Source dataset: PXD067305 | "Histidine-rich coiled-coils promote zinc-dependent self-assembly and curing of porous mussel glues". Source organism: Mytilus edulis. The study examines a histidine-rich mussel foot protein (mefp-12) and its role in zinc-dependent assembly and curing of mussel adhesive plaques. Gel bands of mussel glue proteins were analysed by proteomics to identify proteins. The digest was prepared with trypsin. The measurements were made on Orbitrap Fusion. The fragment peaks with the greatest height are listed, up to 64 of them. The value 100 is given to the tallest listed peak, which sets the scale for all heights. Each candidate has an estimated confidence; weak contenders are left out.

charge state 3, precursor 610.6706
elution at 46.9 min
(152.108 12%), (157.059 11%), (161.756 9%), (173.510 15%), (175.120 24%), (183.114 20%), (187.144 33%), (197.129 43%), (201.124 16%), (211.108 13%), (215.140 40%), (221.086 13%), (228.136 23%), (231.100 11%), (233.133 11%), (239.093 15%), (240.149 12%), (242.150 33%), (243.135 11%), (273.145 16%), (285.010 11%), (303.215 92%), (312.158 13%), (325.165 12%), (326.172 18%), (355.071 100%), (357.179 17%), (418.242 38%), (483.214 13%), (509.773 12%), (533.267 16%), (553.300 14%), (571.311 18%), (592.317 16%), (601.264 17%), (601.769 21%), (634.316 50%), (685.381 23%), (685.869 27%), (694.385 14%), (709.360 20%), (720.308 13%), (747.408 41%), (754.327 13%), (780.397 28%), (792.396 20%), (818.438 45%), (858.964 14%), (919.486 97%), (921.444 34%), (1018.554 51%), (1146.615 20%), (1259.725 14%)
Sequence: LTEVQLQVTALTN[Deamidated]DKR, probability 0.99
Calculated mass: 1828.9894 Da
Mass error: +0.3 ppm
Bond coverage: 14 of 15
Measured neutral mass: 1828.990 Da
Explained peaks: 175.120: y1, 303.215: y2, 418.242: y3, 533.267: y4, 634.316: y5, 747.408: y6, 818.438: y7, 919.486: y8, 1018.554: y9, 1146.615: y10, 694.385: y12(2+), 858.964: y15(2+), 215.140: b2, 571.311: b5, 685.381: y12-18(2+), 685.869: y12-17(2+), 197.129: b2-18, 326.172: b3-18, 553.300: b5-18, 187.144: a2, 183.114: internal-VT-18, 201.124: internal-VT, 228.136: internal-VQ, 231.100: internal-TE, 242.150: internal-QL, 357.179: internal-EVQ